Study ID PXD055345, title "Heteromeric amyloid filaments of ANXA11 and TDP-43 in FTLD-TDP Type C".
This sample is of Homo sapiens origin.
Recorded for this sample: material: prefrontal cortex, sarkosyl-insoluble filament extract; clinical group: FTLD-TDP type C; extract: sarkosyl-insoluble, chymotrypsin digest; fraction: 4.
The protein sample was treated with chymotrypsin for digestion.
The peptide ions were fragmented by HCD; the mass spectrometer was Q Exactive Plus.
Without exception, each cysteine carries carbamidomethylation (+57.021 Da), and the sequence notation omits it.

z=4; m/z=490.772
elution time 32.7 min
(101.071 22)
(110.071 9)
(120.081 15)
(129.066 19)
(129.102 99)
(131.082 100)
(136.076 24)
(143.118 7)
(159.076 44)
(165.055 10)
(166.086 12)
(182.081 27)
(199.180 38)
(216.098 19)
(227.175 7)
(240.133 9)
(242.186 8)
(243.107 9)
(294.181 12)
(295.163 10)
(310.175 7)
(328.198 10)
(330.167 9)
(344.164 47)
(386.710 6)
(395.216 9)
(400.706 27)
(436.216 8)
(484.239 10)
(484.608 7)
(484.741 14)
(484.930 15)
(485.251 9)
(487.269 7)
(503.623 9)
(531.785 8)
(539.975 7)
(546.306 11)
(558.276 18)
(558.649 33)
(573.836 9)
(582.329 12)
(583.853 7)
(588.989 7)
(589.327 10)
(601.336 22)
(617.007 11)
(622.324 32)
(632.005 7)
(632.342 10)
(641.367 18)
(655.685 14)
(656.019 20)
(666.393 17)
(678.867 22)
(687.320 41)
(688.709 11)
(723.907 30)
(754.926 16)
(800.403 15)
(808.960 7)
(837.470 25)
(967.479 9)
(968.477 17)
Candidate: SAGAGGIDGKPRTSPKSVKF
Conf.: strong
Alternatives: none
Chemical formula: C85H142N26O27
Share of listed intensity explained: 32%
Backbone bonds with an ion: 9 of 19
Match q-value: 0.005
Source protein: Mitochondrial 2-oxoglutarate/malate carrier protein (SLC25A11, Q02978)
Peaks accounted for: 131.082 [a2]; 159.076 [b2]; 558.649 [y16+++]; 723.907 [y13++]; 837.470 [y16++]; 601.336 [y18+++]; 216.098 [b3]; 666.393 [y12++]; 120.081 [Imm-F]; 166.086 [y1]; 582.329 [y17+++]; 294.181 [y2]; 573.836 [y10++]; 243.107 [int GAGG]; 808.960 [y15++]